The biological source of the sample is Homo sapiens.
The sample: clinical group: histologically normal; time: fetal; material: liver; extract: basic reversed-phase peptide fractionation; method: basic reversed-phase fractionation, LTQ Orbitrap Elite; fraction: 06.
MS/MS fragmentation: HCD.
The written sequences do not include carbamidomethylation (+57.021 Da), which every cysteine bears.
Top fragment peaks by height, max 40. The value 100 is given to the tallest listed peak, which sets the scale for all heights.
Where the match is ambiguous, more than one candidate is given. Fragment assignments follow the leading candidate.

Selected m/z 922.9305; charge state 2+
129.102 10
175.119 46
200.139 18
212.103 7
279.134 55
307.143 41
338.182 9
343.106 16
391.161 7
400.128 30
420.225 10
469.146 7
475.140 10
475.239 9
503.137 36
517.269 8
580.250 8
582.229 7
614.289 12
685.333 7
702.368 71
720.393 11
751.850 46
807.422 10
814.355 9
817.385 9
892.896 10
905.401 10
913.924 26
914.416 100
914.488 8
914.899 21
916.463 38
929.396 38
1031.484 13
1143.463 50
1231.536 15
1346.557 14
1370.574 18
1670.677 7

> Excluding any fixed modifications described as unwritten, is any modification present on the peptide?
No modification to report.

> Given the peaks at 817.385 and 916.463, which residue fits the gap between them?
A residue mass of 99.068, that of valine (V), matches the observed gap of 99.078.

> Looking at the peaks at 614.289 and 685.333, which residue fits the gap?
For a gap of 71.044, the match is alanine (A), with residue mass 71.037.

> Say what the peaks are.
175.119 [y1], 200.139 [a2], 338.182 [y2], 475.239 [y3], 614.289 [b5], 685.333 [b6], 702.368 [y5], 751.850 [y12²⁺], 817.385 [y6], 913.924 [prec-H2O²⁺], 914.416 [prec-NH3²⁺], 916.463 [y7], 929.396 [b8], 1031.484 [y8]

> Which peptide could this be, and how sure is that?
NLDRDAEDVDLNHYR
P(correct): 0.99

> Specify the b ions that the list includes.
b5, b6 and b8.

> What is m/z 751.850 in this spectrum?
Peak at m/z 751.850, assigned y12²⁺: the last 12 residues (RDAEDVDLNHYR), charge 2+.

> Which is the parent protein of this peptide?
Protein phosphatase 1 regulatory subunit 7 (PPP1R7, Q15435), residues 73 to 87.